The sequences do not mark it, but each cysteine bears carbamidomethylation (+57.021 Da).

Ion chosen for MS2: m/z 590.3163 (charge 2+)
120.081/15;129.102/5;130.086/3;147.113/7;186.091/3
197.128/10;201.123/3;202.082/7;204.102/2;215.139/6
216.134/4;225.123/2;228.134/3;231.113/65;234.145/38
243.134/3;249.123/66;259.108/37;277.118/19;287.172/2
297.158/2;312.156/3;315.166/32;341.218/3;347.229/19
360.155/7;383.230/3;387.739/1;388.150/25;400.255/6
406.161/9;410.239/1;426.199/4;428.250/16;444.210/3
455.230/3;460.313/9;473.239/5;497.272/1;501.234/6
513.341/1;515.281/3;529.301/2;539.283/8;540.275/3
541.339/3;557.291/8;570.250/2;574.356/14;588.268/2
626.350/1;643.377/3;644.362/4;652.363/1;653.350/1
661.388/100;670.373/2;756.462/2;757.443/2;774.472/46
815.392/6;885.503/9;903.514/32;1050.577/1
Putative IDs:
#1 EFEISNLISK | 99%
Modified residues: none
Calculated monoisotopic mass: 1178.6183 Da
Explained intensity: 79%
Cleavages seen: 9 of 9
Observed mass: 1178.618 Da
Peak assignments: 120.081 -> imm F, 129.102 -> y1-H2O, 130.086 -> y1-NH3, 147.113 -> y1, 201.123 -> IS internal, 202.082 -> SN internal, 215.139 -> EI-CO internal, 216.134 -> y2-H2O, 225.123 -> EI-H2O internal, 228.134 -> NL internal, 234.145 -> y2, 243.134 -> EI internal, 249.123 -> a2, 259.108 -> b2-H2O, 277.118 -> b2, 297.158 -> ISN-H2O internal, 315.166 -> ISN internal, 341.218 -> NLI internal, 347.229 -> y3, 387.739 -> y7++, 388.150 -> b3-H2O, 406.161 -> b3, 428.250 -> ISNL internal, 444.210 -> EISN internal, 460.313 -> y4, 501.234 -> b4-H2O, 574.356 -> y5, 588.268 -> b5-H2O, 643.377 -> y6-H2O, 644.362 -> y6-NH3, 661.388 -> y6, 756.462 -> y7-H2O, 757.443 -> y7-NH3, 774.472 -> y7, 815.392 -> b7-H2O, 885.503 -> y8-H2O, 903.514 -> y8, 1050.577 -> y9

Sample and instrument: Conditions of this sample: run type: standard. The spectra were recorded with HCD fragmentation. Material: synthetic peptides.